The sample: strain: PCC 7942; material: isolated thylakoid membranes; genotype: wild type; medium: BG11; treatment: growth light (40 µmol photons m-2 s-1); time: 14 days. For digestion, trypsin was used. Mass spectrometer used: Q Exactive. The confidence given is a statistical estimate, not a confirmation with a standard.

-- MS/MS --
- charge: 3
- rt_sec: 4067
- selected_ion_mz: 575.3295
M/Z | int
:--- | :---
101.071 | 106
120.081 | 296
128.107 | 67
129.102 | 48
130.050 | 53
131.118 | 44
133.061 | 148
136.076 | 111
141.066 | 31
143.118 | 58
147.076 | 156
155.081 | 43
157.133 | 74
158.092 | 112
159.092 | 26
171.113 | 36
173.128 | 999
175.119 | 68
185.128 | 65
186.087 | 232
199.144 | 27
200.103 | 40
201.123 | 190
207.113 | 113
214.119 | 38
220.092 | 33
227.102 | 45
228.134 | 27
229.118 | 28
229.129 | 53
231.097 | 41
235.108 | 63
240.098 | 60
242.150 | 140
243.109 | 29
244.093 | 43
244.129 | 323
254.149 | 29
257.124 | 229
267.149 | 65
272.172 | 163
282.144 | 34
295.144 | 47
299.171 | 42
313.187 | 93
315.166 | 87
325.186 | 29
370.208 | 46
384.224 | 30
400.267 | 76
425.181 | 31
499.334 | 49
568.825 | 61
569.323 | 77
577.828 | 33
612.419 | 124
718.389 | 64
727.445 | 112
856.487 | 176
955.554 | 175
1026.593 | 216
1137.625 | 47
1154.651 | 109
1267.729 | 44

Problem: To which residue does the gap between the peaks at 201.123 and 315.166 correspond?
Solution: The separation is 114.043, consistent with asparagine (N) at residue mass 114.043.

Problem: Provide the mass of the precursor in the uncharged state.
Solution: 1722.967 Da; that is (m/z − 1.00728) times 3.

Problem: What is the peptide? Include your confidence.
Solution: SINAAIQAVEDLVKPR
Confidence in the match: 99%

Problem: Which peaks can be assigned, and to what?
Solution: 175.119 (y(1)), 272.172 (y(2)), 400.267 (y(3)), 499.334 (y(4)), 612.419 (y(5)), 727.445 (y(6)), 856.487 (y(7)), 955.554 (y(8)), 1026.593 (y(9)), 1154.651 (y(10)), 577.828 (y(10)(2+)), 1267.729 (y(11)), 201.123 (b(2)), 315.166 (b(3)), 158.092 (y(1)-17), 1137.625 (y(10)-17), 568.825 (y(10)-18(2+)), 718.389 (b(14)-17(2+)), 173.128 (a(2)), 569.323 (precursor-18(3+)), 143.118 (internal AV-28), 157.133 (internal AI-28), 171.113 (internal AV), 185.128 (internal AI), 186.087 (internal NA), 200.103 (internal QA), 228.134 (internal IN), 229.118 (internal VE), 242.150 (internal IQ), 257.124 (internal NAA), 299.171 (internal INA), 313.187 (internal AIQ), 370.208 (internal INAA), 384.224 (internal AAIQ), 101.071 (immonium Q)

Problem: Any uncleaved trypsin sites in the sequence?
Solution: No site was missed.

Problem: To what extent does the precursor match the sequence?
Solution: Using the theoretical m/z of 575.3282, one obtains an error of +2.2 ppm.